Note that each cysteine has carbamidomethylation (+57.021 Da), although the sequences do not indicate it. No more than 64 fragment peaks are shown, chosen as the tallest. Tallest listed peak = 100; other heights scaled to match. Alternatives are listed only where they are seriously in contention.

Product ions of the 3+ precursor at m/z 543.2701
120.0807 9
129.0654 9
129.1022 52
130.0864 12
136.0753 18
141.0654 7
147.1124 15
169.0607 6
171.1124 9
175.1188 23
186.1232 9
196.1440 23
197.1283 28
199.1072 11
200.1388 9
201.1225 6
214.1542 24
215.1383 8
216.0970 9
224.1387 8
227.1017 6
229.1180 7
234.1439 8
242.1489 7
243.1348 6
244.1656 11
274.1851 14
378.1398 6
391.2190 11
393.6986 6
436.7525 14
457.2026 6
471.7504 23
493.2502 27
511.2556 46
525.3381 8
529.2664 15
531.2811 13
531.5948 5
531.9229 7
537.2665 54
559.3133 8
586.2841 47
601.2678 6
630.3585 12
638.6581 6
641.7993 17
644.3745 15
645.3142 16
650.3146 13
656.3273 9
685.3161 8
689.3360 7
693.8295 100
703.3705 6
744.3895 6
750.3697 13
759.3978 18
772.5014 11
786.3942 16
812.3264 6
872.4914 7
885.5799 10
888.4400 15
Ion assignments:
175.1188	y1
214.1542	a2
224.1387	b2-H2O
242.1489	b2
393.6986	y7 2+
471.7504	y8 2+
529.2664	y9 2+
537.2665	prec-H2O 3+
586.2841	y10 2+
641.7993	y11-NH3 2+
650.3146	y11 2+
685.3161	y12-NH3 2+
689.3360	y6
693.8295	y12 2+
750.3697	y13 2+
786.3942	y7
Rank 1: QLSQNDRPPSICGR - confident
Molecular formula: C65H110N24O23S | Theoretical neutral mass: 1626.7896 Da | Bond coverage: 9 of 13 | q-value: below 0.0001 | Protein match: E3 ubiquitin-protein ligase (A0A7M7LRT0) | Location: 103-116 | Precursor neutral mass: 1626.788 Da | Order not fixed by the main ion series: P9-G13

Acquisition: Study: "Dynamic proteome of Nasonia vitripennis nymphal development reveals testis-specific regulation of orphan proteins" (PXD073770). Sampled organism(s): Nasonia vitripennis. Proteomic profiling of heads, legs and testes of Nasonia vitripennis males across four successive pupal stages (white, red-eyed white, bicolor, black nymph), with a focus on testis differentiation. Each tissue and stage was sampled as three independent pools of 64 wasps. The sample was digested using trypsin. These spectra were measured on Q Exactive HF.